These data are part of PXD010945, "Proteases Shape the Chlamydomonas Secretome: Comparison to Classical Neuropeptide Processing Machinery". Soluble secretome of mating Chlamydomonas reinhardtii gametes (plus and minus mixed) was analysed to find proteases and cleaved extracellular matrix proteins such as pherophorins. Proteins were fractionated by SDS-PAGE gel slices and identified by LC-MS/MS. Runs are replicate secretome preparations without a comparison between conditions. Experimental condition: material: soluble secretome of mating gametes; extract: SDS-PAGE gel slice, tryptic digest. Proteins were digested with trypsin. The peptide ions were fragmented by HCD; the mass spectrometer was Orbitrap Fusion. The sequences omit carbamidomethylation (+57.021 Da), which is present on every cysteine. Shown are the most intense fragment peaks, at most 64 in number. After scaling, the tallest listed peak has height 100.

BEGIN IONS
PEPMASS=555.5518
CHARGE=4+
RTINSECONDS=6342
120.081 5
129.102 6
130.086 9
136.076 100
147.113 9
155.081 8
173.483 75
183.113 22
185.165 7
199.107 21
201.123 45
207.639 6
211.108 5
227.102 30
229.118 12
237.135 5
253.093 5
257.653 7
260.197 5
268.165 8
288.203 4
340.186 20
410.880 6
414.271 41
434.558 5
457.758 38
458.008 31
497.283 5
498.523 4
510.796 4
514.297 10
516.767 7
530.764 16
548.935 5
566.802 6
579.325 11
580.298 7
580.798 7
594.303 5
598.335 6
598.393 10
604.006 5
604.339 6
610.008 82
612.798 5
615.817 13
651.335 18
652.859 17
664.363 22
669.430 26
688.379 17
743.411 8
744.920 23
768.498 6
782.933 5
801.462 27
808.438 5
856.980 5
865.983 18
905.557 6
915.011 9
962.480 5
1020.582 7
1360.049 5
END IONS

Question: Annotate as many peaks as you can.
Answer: 136.076 [Imm-Y]; 610.008 [y17+++]; 201.123 [a2]; 414.271 [y4]; 457.758 [y17++++]; 458.008 [y17++++ isotope]; 227.102 [internal-PE]; 801.462 [y15++]; 669.430 [y7]; 744.920 [y14++]; 664.363 [y18+++]; 199.107 [internal-PE-CO]; 340.186 [internal-PEL]; 865.983 [y16++]; 652.859 [y12++]; 688.379 [y13++]; 229.118 [b2]; 579.325 [y11++]; 598.393 [y6]; 147.113 [y1]; 130.086 [y1-NH3]; 268.165 [internal-LPG]; 155.081 [internal-PG]; 1020.582 [y10]; 207.639 [y4++]; 905.557 [y9]; 129.102 [y1-H2O]; 768.498 [y8]; 856.980 [y16-H2O++]; 237.135 [internal-HV]; 260.197 [y2]; 120.081 [Imm-F]; 253.093 [internal-HD]; 211.108 [b2-H2O]; 498.523 [y18++++]; 510.796 [y10++]

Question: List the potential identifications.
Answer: EVYPELLAFHDHVAALPGIK - secure, 99%